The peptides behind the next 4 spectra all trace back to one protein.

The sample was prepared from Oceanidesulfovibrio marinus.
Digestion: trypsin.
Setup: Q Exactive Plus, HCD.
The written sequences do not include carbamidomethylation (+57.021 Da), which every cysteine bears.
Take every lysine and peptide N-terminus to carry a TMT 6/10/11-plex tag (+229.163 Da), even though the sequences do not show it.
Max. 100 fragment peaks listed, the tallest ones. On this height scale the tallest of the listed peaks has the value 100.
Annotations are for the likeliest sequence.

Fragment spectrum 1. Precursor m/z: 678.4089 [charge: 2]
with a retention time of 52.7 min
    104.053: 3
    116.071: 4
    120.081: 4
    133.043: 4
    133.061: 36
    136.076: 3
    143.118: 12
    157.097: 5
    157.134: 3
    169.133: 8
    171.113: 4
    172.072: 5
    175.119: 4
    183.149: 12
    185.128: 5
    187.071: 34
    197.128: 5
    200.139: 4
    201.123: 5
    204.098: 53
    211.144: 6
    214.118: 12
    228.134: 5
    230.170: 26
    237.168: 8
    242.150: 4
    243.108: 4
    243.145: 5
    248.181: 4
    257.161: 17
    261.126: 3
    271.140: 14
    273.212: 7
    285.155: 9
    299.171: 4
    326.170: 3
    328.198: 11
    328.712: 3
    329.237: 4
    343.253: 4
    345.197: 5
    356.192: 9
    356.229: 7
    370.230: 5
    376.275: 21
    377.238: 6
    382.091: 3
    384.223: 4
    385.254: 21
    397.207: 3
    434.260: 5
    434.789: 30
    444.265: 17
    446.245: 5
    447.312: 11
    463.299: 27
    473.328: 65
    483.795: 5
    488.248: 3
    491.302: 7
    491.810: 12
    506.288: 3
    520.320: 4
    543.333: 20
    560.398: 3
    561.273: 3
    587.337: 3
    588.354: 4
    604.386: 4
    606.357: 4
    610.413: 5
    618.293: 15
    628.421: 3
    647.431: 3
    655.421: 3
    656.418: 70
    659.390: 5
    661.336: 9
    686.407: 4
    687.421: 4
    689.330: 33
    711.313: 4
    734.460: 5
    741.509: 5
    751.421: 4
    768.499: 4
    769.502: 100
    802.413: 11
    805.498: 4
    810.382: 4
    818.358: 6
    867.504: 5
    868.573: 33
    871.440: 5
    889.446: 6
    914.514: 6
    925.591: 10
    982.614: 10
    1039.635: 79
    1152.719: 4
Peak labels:
y1 133.061
y2 204.098
y6 488.248
b1 329.237
b2 444.265
b3 543.333
b4 656.418
b5 769.502
b6 868.573
b7 925.591
b8 982.614
b9 1039.635
b10 1152.719
y2-NH3 187.071
y3-H2O 299.171
y4-H2O 356.192
a4 628.421
a5 741.509
internal GI-CO 143.118
internal VG 157.097
internal IA-CO 157.134
internal GI 171.113
internal GGG 172.072
internal IA 185.128
internal VGG 214.118
internal GGI 228.134
internal GIA 242.150
internal VGGG 271.140
internal GGGI 285.155
intact tag 230.170
Top candidate: VDVLIVGGGIAN
Reliability: near certain
Runners-up: n/a

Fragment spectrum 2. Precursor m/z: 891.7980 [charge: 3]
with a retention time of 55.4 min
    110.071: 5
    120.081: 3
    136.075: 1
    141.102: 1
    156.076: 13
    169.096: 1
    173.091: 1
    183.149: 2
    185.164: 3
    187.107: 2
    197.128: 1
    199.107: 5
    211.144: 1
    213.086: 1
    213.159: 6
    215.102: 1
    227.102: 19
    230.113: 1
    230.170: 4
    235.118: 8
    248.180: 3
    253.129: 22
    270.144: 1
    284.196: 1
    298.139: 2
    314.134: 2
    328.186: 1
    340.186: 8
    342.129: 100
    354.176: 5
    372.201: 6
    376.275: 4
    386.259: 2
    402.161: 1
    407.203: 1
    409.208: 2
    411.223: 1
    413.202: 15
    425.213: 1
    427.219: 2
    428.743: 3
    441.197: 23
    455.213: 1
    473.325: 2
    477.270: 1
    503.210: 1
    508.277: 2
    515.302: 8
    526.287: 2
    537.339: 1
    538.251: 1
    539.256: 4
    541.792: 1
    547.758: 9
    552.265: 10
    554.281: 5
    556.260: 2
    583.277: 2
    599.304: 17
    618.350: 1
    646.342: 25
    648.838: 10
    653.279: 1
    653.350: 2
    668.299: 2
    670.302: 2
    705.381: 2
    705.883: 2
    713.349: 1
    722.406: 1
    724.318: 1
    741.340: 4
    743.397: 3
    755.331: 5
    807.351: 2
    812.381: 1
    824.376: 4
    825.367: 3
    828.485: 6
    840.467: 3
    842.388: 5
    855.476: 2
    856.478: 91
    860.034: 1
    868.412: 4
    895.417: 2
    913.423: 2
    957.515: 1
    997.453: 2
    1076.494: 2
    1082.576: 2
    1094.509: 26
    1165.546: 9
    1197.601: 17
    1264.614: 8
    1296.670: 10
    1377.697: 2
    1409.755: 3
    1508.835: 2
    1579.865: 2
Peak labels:
y1 156.076
y2 253.129
y3 354.176
y4 425.213
y5 539.256
y6 668.299
y7 755.331
y8 868.412
y9 997.453
y10 1094.509
y10++ 547.758
y11 1165.546
y11++ 583.277
y12 1264.614
y13 1377.697
b2 386.259
b3 515.302
b4 646.342
b5 743.397
b6 856.478
b8 1082.576
b9 1197.601
b10 1296.670
b11 1409.755
b13 1579.865
y2-H2O 235.118
y4-H2O 407.203
y10-H2O 1076.494
a4 618.350
a6 828.485
internal AP-CO 141.102
internal AP 169.096
internal AT 173.091
internal PL-CO 183.149
internal VI-CO 185.164
internal DV-CO 187.107
internal TP 199.107
internal PL 211.144
internal VI 213.159
internal DV 215.102
internal PE 227.102
internal ATP 270.144
internal IVA 284.196
internal APE 298.139
internal DVI 328.186
internal LPE 340.186
internal PED 342.129
internal SENA 402.161
internal APEL 411.223
internal PELS 427.219
internal PEDV 441.197
internal LPED 455.213
internal PLPED 552.265
internal PEDVI 554.281
internal PELSE 556.260
internal PEDVIV 653.350
internal PELSEN 670.302
imm(H) 110.071
intact tag 230.170
Top candidate: GVEMPLPEDVIVAPELSENATPH
Reliability: near certain
Runners-up: n/a

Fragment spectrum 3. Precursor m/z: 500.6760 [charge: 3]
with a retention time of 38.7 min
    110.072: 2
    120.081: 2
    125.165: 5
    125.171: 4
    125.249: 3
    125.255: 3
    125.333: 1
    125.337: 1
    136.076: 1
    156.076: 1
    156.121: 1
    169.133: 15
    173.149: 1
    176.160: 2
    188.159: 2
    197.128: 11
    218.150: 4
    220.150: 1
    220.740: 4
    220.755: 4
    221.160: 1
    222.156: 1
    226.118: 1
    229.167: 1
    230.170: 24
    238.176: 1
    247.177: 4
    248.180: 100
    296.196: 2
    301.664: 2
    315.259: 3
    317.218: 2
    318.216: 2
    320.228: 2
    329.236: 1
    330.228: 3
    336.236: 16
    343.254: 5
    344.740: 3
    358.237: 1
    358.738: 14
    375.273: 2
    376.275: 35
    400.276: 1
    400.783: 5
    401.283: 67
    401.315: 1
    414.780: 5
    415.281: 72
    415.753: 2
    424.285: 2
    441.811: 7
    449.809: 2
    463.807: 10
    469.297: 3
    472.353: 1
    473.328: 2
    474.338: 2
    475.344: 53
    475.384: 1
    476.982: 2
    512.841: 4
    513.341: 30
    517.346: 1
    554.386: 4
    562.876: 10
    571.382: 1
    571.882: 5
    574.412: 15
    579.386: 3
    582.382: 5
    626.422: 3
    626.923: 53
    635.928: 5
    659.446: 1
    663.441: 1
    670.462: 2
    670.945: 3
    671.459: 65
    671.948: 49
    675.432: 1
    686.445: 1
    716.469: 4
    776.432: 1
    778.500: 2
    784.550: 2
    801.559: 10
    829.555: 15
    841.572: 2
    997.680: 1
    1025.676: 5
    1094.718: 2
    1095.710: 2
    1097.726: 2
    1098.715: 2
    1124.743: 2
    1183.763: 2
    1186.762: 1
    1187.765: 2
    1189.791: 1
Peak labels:
y1 376.275
y2 475.344
y2++ 238.176
y3 574.412
y4 671.459
y4++ 336.236
y5 784.550
b2 716.469
b2++ 358.738
b3 829.555
b3++ 415.281
b4++ 463.807
b5 1025.676
b5++ 513.341
b6 1124.743
b6++ 562.876
a3 801.559
a5 997.680
internal PV-CO 169.133
internal PV 197.128
internal PVV 296.196
intact tag 230.170
Top candidate: KELPVVK
Reliability: very likely
Runners-up: n/a

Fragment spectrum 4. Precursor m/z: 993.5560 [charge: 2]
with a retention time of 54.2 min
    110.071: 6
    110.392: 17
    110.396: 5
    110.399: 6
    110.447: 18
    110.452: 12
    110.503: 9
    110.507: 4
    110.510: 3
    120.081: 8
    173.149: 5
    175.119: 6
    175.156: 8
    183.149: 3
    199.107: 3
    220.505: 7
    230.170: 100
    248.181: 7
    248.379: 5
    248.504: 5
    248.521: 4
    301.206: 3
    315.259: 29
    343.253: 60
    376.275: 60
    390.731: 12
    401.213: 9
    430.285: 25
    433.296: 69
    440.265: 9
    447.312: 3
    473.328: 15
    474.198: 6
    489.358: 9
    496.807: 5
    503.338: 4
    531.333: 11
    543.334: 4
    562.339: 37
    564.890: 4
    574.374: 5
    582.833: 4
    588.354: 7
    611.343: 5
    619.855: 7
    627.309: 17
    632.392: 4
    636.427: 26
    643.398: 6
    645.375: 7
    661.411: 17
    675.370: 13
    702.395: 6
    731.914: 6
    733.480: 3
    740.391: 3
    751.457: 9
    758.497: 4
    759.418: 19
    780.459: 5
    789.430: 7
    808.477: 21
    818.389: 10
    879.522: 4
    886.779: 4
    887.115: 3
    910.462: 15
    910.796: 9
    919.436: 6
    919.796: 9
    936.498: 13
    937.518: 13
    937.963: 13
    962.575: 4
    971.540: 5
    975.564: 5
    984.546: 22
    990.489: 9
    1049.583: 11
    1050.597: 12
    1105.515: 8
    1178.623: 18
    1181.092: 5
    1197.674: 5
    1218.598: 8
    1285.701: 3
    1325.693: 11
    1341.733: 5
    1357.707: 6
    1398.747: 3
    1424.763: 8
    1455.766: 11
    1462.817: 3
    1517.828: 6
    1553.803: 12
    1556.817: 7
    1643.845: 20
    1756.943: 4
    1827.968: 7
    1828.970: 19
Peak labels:
y1 376.275
y2 433.296
y3 562.339
y4 661.411
y5 808.477
y6 937.518
y7 1050.597
y8 1197.674
y10 1341.733
y11 1398.747
y12 1455.766
y13 1556.817
y14 1643.845
b1 343.253
b2 430.285
b3 531.333
b4 588.354
b5 645.375
b6 702.395
b7 789.430
b8 936.498
b9 1049.583
b10 1178.623
b11 1325.693
b12 1424.763
b13 1553.803
y4-H2O 643.398
a1 315.259
a3 503.338
prec-H2O++ 984.546
imm(F) 120.081
intact tag 230.170
Top candidate: ISTGGGSFLEFVEGK
Reliability: near certain
Runners-up: n/a

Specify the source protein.
Phosphoglycerate kinase (pgk, A0A6P1ZLI5).

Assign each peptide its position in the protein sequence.
VDVLIVGGGIAN (208-219), GVEMPLPEDVIVAPELSENATPH (253-275), ISTGGGSFLEFVEGK (364-378), KELPVVK (378-384).

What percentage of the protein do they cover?
Sequence coverage: 56/392 residues, 14%.